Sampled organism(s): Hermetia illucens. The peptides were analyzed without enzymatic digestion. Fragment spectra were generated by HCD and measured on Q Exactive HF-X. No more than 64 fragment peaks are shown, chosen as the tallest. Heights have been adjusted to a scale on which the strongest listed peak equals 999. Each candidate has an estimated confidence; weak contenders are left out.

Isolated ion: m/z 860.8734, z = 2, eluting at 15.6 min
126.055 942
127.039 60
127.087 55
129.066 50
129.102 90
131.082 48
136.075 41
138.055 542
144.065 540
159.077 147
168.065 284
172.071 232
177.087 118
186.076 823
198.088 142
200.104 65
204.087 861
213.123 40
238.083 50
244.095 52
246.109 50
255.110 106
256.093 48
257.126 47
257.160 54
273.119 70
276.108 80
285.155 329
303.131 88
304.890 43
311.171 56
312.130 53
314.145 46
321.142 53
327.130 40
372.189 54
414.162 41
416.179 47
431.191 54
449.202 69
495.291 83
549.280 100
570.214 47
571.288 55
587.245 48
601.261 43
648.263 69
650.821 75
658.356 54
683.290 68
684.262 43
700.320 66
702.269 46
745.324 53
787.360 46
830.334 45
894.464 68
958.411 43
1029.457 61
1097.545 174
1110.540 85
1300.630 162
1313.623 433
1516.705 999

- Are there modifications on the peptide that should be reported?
  No, none.

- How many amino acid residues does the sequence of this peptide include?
  Its length is 19 residues.

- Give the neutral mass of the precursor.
  1719.732 Da; that is (m/z − 1.00728) times 2.

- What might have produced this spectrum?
  NGISAQESGNADGAQGSAS - very high

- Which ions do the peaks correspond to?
  177.087 -> y2, 321.142 -> y4, 449.202 -> y5, 172.071 -> b2, 285.155 -> b3, 372.189 -> b4, 571.288 -> b6, 700.320 -> b7, 787.360 -> b8, 958.411 -> b10, 1029.457 -> b11, 159.077 -> y2-18, 246.109 -> y3-18, 303.131 -> y4-18, 431.191 -> y5-18, 745.324 -> y9-18, 683.290 -> b7-17, 257.160 -> a3

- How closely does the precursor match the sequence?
  Error in ppm: +1.5 (calculated m/z 860.8721).